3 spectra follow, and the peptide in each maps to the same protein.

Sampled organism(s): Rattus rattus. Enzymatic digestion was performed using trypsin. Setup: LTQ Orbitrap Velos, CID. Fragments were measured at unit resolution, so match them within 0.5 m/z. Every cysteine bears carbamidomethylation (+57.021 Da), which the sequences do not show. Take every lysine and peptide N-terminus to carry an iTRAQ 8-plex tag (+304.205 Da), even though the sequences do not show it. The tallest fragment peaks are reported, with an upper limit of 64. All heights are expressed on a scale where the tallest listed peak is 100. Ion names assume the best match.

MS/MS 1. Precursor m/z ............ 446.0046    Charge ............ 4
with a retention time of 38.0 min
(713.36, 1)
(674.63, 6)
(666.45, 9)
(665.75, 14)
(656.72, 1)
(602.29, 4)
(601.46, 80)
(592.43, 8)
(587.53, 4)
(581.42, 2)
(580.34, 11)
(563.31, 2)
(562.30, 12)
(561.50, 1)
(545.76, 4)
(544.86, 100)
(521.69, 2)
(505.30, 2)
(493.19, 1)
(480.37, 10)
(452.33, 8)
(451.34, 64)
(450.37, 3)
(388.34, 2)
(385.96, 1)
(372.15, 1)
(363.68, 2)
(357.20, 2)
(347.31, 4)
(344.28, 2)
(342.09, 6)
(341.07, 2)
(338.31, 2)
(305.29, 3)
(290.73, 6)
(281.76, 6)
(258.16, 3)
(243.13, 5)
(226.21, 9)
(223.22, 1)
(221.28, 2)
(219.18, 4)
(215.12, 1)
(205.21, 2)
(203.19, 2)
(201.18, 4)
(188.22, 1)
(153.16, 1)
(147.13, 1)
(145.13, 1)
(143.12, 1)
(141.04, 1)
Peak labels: 226.21 (y1++); 290.73 (y2++); 347.31 (y3++); 357.20 (b4++); 451.34 (y1+); 452.33 (y1+ iso1); 480.37 (b6++); 544.86 (b7++); 562.30 (y2-H2O+); 563.31 (y2-H2O+ iso1); 580.34 (y2+); 581.42 (y2+ iso1); 601.46 (b8++); 665.75 (b9++)
Shortlist:
  AEAHFVELEK - confident, 99%

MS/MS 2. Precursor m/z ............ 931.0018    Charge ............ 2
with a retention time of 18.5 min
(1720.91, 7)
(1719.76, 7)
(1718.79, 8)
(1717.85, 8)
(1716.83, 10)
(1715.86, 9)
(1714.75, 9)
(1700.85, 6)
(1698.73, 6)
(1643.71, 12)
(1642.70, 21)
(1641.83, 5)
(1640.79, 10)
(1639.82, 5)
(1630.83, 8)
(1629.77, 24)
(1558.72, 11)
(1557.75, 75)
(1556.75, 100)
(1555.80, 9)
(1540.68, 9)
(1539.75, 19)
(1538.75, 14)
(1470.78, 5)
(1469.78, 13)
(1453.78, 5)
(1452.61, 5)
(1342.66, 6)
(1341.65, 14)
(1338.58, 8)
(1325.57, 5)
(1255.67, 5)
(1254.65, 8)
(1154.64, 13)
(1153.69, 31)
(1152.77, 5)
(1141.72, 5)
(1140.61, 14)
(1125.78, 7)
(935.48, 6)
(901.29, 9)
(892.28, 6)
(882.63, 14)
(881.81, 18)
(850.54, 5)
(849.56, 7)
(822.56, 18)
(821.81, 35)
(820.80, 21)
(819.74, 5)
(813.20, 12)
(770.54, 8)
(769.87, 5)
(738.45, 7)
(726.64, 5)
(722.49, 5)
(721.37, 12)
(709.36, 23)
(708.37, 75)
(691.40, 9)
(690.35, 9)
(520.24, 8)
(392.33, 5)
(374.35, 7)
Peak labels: 392.33 (b1+); 520.24 (b2+); 690.35 (y6-H2O+); 708.37 (y6+); 709.36 (y6+ iso1); 721.37 (b4+); 722.49 (b4+ iso1); 1140.61 (y7+); 1141.72 (y7+ iso1); 1153.69 (b5+); 1154.64 (b5+ iso1); 1254.65 (y8+); 1255.67 (y8+ iso1); 1341.65 (y9+); 1342.66 (y9+ iso1); 1469.78 (y10+); 1470.78 (y10+ iso1); 1629.77 (b9+); 1630.83 (b9+ iso1)
Shortlist:
  SQSNKPSYEGR - confident, 99%

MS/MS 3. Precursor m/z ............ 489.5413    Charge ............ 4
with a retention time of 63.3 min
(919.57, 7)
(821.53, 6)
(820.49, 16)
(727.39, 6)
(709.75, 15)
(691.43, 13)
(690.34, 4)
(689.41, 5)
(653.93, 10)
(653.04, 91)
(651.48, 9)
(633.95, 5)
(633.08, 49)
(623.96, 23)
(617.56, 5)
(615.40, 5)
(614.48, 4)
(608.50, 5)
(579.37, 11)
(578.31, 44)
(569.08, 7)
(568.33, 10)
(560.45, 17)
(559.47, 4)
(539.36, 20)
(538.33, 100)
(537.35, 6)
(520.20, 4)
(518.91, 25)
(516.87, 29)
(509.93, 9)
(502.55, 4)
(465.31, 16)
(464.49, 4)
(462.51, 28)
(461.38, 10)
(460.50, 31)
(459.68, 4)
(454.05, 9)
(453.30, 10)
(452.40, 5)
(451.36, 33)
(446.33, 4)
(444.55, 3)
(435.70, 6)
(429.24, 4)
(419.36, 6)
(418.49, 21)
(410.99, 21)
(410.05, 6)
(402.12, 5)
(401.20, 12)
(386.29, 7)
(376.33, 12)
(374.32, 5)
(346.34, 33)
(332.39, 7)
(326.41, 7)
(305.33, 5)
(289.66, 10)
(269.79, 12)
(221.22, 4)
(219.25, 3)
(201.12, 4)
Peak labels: 269.79 (y2++); 289.66 (b2++); 346.34 (b3++); 410.99 (b4++); 451.36 (y1+); 452.40 (y1+ iso1); 453.30 (y6-H2O++); 460.50 (b5++); 462.51 (y6++); 465.31 (b1+); 509.93 (y7-H2O++); 516.87 (b6++); 518.91 (y7++); 538.33 (y2+); 539.36 (y2+ iso1); 560.45 (b7++); 568.33 (y8++); 578.31 (b2+); 579.37 (b2+ iso1); 617.56 (b8++); 623.96 (y9-H2O++); 633.08 (y9++); 651.48 (y3+); 653.04 (b9++); 689.41 (y10++); 691.43 (b3+); 709.75 (b10++); 820.49 (b4+); 821.53 (b4+ iso1); 919.57 (b5+)
Shortlist:
  CIIEVLSNALSK - confident, 99%

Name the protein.
Secretogranin-1 (Chgb, O35314, Rattus norvegicus).

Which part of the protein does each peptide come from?
CIIEVLSNALSK (36-47), AEAHFVELEK (216-225), SQSNKPSYEGR (285-295).

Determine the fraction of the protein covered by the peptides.
Coverage 5% (33/675 residues).